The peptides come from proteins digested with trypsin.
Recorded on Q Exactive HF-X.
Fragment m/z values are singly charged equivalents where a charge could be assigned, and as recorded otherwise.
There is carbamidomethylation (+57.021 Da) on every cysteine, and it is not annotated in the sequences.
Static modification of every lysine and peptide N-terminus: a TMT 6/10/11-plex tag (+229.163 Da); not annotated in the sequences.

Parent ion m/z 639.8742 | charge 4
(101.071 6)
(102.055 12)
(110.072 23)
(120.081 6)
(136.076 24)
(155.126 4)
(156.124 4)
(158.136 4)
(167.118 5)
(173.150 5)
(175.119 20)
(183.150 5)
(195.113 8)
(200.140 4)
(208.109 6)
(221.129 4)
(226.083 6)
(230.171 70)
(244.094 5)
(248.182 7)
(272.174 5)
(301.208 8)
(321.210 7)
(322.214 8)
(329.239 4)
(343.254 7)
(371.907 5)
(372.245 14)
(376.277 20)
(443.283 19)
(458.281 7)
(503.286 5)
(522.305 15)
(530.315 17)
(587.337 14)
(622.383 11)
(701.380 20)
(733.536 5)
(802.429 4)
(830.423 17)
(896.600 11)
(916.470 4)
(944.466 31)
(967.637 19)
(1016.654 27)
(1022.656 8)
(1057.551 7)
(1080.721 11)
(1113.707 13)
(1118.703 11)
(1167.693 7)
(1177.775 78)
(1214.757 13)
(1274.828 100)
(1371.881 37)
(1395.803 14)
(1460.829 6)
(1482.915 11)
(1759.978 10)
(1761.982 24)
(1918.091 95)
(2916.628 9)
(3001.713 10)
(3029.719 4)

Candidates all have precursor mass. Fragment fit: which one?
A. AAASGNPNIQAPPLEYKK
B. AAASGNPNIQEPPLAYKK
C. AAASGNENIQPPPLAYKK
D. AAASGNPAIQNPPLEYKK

Answer: C, AAASGNENIQPPPLAYKK. Matched b and y ions stand at 9 for A, 13 for B, 17 for C and 9 for D.

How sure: almost certain
Peak assignments:
| m/z | ion |
|---|---|
| 101.071 | imm Q |
| 102.055 | imm E |
| 136.076 | imm Y |
| 167.118 | int PP-28 |
| 195.113 | int PP |
| 226.083 | int NE-18 |
| 230.171 | tag ion |
| 244.094 | int NE |
| 301.208 | b1 |
| 372.245 | b2 |
| 376.277 | y1 |
| 443.283 | b3 |
| 530.315 | b4 |
| 587.337 | b5 |
| 701.380 | b6 |
| 733.536 | y2 |
| 802.429 | a7 |
| 830.423 | b7 |
| 896.600 | y3 |
| 916.470 | a8 |
| 944.466 | b8 |
| 967.637 | y4 |
| 1057.551 | b9 |
| 1080.721 | y5 |
| 1177.775 | y6 |
| 1274.828 | y7 |
| 1371.881 | y8 |
| 1482.915 | y9-17 |